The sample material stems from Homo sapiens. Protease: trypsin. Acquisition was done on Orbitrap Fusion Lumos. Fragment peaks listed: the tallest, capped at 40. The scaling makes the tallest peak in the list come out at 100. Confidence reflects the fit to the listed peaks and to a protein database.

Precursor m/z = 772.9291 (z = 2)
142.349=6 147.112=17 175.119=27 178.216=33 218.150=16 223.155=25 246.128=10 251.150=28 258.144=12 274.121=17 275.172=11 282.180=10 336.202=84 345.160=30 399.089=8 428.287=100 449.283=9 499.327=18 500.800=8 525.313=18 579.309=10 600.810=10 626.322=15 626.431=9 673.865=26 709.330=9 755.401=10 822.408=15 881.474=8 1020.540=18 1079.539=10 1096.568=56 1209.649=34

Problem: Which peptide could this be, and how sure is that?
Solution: VVHLSQEINHLQK (0.99)

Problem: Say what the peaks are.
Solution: y1 = 147.112, y2 = 275.172, y4 = 525.313, y7 = 881.474, y9 = 1096.568, y10 = 1209.649, y11^2+ = 673.865, b3 = 336.202, b4 = 449.283, b9 = 1020.540, b10^2+ = 579.309, y2-17 = 258.144, y9-17 = 1079.539, internal-HL-28 = 223.155, internal-HL = 251.150

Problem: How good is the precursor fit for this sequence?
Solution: Theoretical m/z 772.9308; mass error -2.2 ppm.

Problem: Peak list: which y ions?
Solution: y1, y2, y4, y7, y9, y10 and y11.

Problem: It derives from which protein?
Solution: Unconventional myosin-Vc (MYO5C, Q9NQX4), residues 1173 to 1185.

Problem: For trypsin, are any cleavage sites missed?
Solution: None were missed.